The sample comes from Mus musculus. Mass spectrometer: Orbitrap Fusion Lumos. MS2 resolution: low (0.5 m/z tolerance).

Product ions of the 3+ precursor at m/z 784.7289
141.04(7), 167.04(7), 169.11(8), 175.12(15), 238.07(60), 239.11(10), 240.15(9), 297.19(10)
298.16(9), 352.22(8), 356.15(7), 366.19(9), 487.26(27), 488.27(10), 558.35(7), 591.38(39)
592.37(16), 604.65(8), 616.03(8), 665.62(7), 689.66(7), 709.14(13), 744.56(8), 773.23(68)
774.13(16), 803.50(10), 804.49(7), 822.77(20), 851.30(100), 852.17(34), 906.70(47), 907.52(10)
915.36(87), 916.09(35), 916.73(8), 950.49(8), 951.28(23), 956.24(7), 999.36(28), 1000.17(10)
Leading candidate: TSS[+79.9663]PAQGVGASVSALRPDLGFVR (about even); alternatively TS[+79.9663]SPAQGVGASVSALRPDLGFVR (less likely); alternatively T[+79.9663]SSPAQGVGASVSALRPDLGFVR (less likely)
From protein: Plasmolipin (Pllp, Q9DCU2)
Protein's organism: Mus musculus
Observed mass: 2351.165 Da
Peak labels, taking the likeliest candidate:
175.12,y1
356.15,b3
591.38,y5
592.37,y5 13C
616.03,y11++
665.62,y12++
709.14,y13++ or b7
744.56,y14++
773.23,y15++
803.50,y7
822.77,y16++
851.30,y17++
915.36,y18++
950.49,y19++
999.36,y20++